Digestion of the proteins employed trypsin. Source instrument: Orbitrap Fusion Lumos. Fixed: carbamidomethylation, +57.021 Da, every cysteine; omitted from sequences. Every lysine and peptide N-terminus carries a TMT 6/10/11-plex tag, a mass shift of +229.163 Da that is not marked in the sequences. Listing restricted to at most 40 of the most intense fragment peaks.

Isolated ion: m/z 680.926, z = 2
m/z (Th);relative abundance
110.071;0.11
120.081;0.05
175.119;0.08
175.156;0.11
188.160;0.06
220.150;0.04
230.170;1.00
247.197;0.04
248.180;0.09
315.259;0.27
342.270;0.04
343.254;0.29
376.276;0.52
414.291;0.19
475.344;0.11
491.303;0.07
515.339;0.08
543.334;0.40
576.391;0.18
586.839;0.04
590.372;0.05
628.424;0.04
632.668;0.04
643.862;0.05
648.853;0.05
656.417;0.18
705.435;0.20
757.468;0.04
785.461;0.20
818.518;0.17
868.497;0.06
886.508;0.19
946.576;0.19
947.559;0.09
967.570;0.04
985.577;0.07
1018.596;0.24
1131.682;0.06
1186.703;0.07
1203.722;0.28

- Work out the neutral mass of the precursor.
  In daltons, 1359.837, from (m/z − 1.00728) × 2.

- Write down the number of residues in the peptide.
  Number of residues: 8.

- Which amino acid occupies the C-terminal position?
  Lysine (K).

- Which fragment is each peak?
  376.276 → y1
475.344 → y2
576.391 → y3
705.435 → y4
818.518 → y5
947.559 → y6
1018.596 → y7
343.254 → b1
414.291 → b2
543.334 → b3
656.417 → b4
785.461 → b5
886.508 → b6
985.577 → b7
868.497 → b6-H2O
967.570 → b7-H2O
315.259 → a1
515.339 → a3
628.424 → a4
757.468 → a5
230.170 → tag ion

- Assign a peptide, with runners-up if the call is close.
  IAEIETVK
Match probability: 99%
Lower-ranked matches: none

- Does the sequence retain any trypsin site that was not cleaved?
  Zero.

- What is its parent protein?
  Nesprin-2 (Syne2, Q6ZWQ0), residues 1564 to 1571.

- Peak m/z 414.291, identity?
  Assignment for m/z 414.291: b2, i.e. the first 2 residues (IA), charge 1+.

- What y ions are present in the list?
  y1, y2, y3, y4, y5, y6 and y7.